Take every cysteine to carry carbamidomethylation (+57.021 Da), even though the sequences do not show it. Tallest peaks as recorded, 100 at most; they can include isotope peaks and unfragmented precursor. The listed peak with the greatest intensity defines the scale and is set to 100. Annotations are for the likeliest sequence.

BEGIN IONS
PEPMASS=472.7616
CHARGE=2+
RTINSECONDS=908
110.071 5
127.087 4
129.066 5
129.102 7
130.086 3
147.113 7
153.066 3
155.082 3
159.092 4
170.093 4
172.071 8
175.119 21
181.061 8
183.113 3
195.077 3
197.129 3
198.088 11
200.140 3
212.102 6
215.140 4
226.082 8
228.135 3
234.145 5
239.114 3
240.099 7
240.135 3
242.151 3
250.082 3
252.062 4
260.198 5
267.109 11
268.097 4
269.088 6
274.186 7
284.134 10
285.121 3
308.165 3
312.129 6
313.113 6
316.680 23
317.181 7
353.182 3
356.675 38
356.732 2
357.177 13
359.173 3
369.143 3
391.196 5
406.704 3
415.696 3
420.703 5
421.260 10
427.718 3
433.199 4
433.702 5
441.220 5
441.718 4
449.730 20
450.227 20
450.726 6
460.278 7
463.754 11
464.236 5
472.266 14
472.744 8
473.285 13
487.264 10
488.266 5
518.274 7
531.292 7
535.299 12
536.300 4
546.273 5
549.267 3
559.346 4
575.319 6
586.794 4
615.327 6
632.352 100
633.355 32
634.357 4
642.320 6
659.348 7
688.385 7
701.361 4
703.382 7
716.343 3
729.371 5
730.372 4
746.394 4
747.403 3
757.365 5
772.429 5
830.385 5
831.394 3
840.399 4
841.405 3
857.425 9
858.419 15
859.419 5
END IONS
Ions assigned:
- 175.12: y1 +R
- 391.20: y3 +SE
- 575.32: y5 +AI
- 703.38: y6 +Q
- 242.15: b2 +QL
- 353.18: b3-NH3
- 463.75: prec-H2O 2+
What it could be:
#1 QLQAISER (probable)
Monoisotopic mass: 943.5087 Da | Precursor mass error: -0.0 ppm | Matched intensity: 7% | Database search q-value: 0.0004 | Protein: WASH complex subunit 1 (Washc1, Q8VDD8) | Organism: Mus musculus | Observed mass: 943.509 Da

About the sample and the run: Taxon: Mus musculus. The digesting enzyme was trypsin. Fragmentation was carried out by HCD, with Orbitrap Exploris 480 as the instrument.